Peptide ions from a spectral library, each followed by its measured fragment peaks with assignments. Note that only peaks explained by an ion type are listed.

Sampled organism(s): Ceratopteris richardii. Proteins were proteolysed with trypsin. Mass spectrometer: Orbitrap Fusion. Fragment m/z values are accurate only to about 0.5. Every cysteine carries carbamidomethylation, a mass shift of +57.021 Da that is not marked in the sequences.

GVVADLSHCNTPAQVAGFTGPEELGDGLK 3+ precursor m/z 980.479
602.28 : 122 y6
775.52 : 451 b15^2+
810.94 : 419 b16^2+
839.68 : 388 b17^2+
893.40 : 324 y18^2+
913.16 : 668 b18^2+
957.34 : 1000 y9
958.47 : 263 y9 isotope
1014.56 : 749 y10
1015.38 : 583 y10 isotope
1097.52 : 157 y11-H2O
1115.51 : 508 y11
1116.58 : 294 y11 isotope
1154.59 : 408 b11
1155.69 : 179 b11 isotope
1262.51 : 194 y12
1263.41 : 173 y12 isotope
1312.25 : 199 b26^2+
1319.60 : 360 y13
1320.56 : 231 y13 isotope
1489.66 : 153 y15
1549.75 : 139 b15
Confidence: firm, 99%